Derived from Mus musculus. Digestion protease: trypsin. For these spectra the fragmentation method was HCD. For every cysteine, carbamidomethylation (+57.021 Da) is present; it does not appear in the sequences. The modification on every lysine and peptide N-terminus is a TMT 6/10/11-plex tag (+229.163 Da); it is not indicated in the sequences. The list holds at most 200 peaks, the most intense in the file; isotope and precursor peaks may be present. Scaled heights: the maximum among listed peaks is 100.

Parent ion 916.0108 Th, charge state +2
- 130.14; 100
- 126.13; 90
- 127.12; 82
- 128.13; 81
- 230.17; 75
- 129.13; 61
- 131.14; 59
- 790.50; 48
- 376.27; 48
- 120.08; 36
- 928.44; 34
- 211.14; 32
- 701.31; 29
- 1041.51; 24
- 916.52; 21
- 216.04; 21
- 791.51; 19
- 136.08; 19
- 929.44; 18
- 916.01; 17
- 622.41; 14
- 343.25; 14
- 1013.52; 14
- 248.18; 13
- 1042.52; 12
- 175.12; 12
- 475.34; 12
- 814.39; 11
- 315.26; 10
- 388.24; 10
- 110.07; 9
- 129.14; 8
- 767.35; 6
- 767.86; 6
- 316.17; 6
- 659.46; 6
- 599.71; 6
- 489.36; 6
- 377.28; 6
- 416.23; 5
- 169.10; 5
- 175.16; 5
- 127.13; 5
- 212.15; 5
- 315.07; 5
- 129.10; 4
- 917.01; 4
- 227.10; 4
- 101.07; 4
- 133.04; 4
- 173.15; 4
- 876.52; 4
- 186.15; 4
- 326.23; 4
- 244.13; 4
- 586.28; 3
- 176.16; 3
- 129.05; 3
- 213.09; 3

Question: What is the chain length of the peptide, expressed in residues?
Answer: Its length is 11 residues.

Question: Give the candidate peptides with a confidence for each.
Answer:
  IY(+79.97)DLNIPAFVK, confident

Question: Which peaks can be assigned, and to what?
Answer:
m/z 130.14: reporter
m/z 126.13: reporter
m/z 127.12: reporter
m/z 128.13: reporter
m/z 230.17: cleaved tag
m/z 129.13: reporter
m/z 131.14: reporter
m/z 790.50: y5
m/z 376.27: y1
m/z 120.08: imm. F
m/z 928.44: b5
m/z 211.14: int. IP
m/z 701.31: b3
m/z 1041.51: b6
m/z 916.52: precursor++ 13C
m/z 216.04: imm. Y(ph)
m/z 791.51: y5 13C
m/z 136.08: imm. Y
m/z 929.44: b5 13C
m/z 916.01: precursor++
m/z 622.41: y3
m/z 343.25: b1
m/z 1013.52: a6
m/z 1042.52: b6 13C
m/z 475.34: y2
m/z 814.39: b4
m/z 315.26: a1
m/z 129.14: reporter
m/z 316.17: int. PAF
m/z 377.28: y1 13C
m/z 169.10: int. PA
m/z 127.13: reporter
m/z 212.15: int. IP 13C
m/z 917.01: precursor++ 13C2
m/z 586.28: b2